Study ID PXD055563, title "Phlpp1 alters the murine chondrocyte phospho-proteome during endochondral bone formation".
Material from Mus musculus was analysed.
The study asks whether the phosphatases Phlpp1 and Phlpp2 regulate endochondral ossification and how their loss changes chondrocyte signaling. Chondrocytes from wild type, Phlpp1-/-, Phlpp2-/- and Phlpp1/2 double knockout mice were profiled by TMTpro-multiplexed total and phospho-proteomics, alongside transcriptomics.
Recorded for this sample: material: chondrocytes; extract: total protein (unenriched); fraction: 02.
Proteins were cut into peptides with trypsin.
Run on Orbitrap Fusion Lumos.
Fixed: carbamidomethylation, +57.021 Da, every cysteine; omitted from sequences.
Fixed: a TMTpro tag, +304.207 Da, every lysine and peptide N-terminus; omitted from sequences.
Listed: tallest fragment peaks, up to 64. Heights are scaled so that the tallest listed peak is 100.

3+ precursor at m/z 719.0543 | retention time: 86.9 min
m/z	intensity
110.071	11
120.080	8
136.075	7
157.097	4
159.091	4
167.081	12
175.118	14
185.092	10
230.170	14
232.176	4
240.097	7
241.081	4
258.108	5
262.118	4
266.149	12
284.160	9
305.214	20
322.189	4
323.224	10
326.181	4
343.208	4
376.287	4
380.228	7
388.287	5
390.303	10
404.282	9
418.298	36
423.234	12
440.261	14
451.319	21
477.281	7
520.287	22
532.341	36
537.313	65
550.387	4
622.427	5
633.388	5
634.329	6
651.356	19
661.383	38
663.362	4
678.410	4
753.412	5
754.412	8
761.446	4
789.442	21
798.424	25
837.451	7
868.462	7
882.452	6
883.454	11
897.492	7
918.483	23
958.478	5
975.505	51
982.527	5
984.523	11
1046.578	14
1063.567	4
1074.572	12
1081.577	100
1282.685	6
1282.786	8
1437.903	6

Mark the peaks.
120.080 imm(F) | 157.097 int GV | 167.081 int PS-H2O | 175.118 y1+ | 185.092 int PS | 240.097 int EQ-H2O | 258.108 int EQ | 262.118 int FN | 266.149 int PPA | 284.160 int VPS | 305.214 tag ion | 326.181 y6++ | 343.208 y3+ | 390.303 a1+ | 418.298 b1+ | 423.234 y4-NH3+ | 440.261 y4+ | 520.287 y5-NH3+ | 532.341 b2+ | 537.313 y5+ | 633.388 a3+ | 634.329 y6-NH3+ | 651.356 y6+ | 661.383 b3+ | 761.446 a4+ | 789.442 b4+ | 798.424 y7+ | 897.492 y8+ | 918.483 b5+ | 958.478 b6-NH3+ | 975.505 b6+ | 984.523 y9+ | 1046.578 a7+ | 1063.567 y10-H2O+ | 1074.572 b7+ | 1081.577 y10+

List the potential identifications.
LNEQEGVPSVFNPPPAR
Estimated probability: 99%
Could also be: nothing close

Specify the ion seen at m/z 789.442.
The ion b4+ accounts for m/z 789.442: the first 4 residues (LNEQ), charge 1+.

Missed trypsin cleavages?
No, none.

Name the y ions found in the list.
y1, y3, y4, y5, y6, y7, y8, y9 and y10.

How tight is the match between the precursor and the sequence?
The calculated value is m/z 719.0537, and the resulting error is +0.8 ppm.